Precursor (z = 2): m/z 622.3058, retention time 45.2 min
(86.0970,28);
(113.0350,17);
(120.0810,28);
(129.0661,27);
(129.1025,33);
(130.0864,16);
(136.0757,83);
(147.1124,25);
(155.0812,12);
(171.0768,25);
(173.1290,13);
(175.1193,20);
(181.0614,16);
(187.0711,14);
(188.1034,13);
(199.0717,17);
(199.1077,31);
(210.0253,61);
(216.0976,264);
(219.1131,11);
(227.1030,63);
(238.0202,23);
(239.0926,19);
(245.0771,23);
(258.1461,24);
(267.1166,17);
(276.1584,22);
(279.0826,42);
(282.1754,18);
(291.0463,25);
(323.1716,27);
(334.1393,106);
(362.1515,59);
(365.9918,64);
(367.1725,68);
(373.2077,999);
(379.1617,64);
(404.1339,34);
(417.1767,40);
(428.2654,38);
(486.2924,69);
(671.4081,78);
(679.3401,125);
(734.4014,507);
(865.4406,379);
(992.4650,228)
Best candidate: TNYMTFIPEK
Assignment confidence: 99%
Could also be: none
Modifications: none | From protein: Cytochrome aa3 subunit 2 (ctaC, A0AAI8ZIW9) | Protein's organism: Clavibacter nebraskensis | Neutral mass: 1242.597 Da
Peak identities: 86.0970: Imm-L/I, 120.0810: Imm-F, 129.1025: y1-18, 130.0864: y1-17, 136.0757: Imm-Y, 147.1124: y1, 188.1034: a2, 199.0717: b2-17, 199.1077: PE-28 internal, 216.0976: b2, 227.1030: PE internal, 258.1461: y2-18, 276.1584: y2, 373.2077: y3, 379.1617: b3, 486.2924: y4, 734.4014: y6, 865.4406: y7

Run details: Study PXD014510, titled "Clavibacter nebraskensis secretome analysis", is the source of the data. The sample comes from Clavibacter nebraskensis NCPPB 2581. Cells removed by centrifugation and filtration; filtrate concentrated (10 kDa), TCA-acetone precipitation, reduction, alkylation, dialysis, trypsin digestion, C18 desalting; nanoLC (C18, 120 min gradient) Q Exactive. Sample details: material: bacterial secretome; strain: DOAB232 (weakly aggressive); medium: tomato xylem sap (non-host). The sample was digested using trypsin. Instrument of acquisition: Q Exactive.